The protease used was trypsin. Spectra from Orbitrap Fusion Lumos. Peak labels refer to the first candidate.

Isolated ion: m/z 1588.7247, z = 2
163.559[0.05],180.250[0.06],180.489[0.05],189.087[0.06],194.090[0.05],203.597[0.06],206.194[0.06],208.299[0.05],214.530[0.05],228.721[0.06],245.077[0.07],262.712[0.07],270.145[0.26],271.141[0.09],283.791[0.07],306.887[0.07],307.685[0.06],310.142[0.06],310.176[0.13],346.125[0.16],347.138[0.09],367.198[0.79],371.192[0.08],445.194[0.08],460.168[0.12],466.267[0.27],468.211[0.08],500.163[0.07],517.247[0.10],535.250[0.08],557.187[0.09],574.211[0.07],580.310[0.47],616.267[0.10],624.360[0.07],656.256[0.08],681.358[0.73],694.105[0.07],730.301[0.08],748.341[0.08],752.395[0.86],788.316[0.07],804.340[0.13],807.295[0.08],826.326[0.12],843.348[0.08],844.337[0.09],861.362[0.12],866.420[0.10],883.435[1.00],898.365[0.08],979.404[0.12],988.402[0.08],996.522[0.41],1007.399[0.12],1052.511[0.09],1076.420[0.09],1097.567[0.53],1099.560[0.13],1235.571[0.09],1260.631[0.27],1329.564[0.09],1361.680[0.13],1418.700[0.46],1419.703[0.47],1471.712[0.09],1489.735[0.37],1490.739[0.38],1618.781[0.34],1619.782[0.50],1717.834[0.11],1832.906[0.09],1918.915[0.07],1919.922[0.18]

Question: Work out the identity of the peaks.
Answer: 189.09 = b2, 245.08 = internal-DE, 270.15 = b3-H2O, 271.14 = internal-NVG, 310.18 = y2, 346.13 = internal-TDE, 367.20 = y3, 371.19 = b4-H2O, 445.19 = internal-VTDE, 460.17 = internal-TDEN, 466.27 = y4, 580.31 = y5, 681.36 = y6, 752.40 = y7, 804.34 = b8, 843.35 = b9-H2O, 844.34 = b9-NH3, 861.36 = b9, 883.44 = y8, 996.52 = y9, 1007.40 = b10-NH3, 1097.57 = y10, 1260.63 = y11, 1361.68 = y12, 1418.70 = y13, 1419.70 = y13 13C, 1489.74 = y14, 1490.74 = y14 13C, 1618.78 = y15, 1619.78 = y15 13C, 1717.83 = y16, 1918.92 = y18

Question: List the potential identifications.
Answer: STVTDENGGYSFSNVEAGTYTIMATNVGYK
Match probability: 0.99

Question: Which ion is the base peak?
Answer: m/z 883.435: y8, the last 8 residues (MATNVGYK), charge 1+.

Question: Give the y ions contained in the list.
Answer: y2, y3, y4, y5, y6, y7, y8, y9, y10, y11, y12, y13, y14, y15, y16 and y18.